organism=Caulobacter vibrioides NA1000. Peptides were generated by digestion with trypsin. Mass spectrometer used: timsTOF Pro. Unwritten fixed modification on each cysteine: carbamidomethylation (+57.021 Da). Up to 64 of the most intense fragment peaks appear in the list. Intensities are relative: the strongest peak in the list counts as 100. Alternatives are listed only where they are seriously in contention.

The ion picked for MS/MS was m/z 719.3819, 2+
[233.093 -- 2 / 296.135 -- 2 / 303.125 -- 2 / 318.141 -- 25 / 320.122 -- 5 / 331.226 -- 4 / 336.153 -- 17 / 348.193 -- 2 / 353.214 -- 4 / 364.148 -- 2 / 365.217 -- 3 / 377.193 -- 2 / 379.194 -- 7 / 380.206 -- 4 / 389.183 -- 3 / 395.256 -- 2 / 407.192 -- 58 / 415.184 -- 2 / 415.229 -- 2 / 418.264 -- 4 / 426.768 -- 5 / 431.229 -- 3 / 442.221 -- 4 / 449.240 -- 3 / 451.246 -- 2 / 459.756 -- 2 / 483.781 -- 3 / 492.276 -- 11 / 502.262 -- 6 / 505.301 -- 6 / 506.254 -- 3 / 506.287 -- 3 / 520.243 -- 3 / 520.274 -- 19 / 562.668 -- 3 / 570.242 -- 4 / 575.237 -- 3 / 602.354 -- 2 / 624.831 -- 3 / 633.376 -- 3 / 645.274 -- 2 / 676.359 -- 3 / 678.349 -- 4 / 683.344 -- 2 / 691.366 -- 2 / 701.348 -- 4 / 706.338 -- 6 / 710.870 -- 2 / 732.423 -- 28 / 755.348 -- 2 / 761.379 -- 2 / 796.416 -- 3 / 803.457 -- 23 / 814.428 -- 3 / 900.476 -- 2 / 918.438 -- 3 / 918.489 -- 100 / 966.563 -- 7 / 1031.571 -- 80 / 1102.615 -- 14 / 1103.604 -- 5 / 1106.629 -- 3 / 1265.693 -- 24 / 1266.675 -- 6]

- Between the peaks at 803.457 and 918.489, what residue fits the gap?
  Spacing 115.032 -> asparagine (N) with deamidation, residue mass 115.027.

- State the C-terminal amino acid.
  It is lysine (K).

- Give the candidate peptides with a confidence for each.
  ATYAIN[+0.9840]AVQSSLAK
ID confidence: confident

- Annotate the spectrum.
  418.26 y4, 505.30 y5, 732.42 y7, 803.46 y8, 918.49 y9, 459.76 y9^2, 1031.57 y10, 1102.62 y11, 336.15 b3, 407.19 b4, 520.27 b5, 706.34 b7, 900.48 y9-H2O, 624.83 y12-NH3^2, 318.14 b3-H2O, 389.18 b4-H2O, 502.26 b5-H2O, 379.19 a4, 678.35 a7, 710.87 parent-NH3^2, 348.19 internal YAI, 449.24 internal TYAI

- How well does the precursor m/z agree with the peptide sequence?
  Compared with the calculated m/z (719.3828), the error amounts to -1.3 ppm.

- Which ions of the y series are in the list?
  y4, y5, y7, y8, y9, y10 and y11.

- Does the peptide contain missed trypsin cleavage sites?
  No missed cleavages.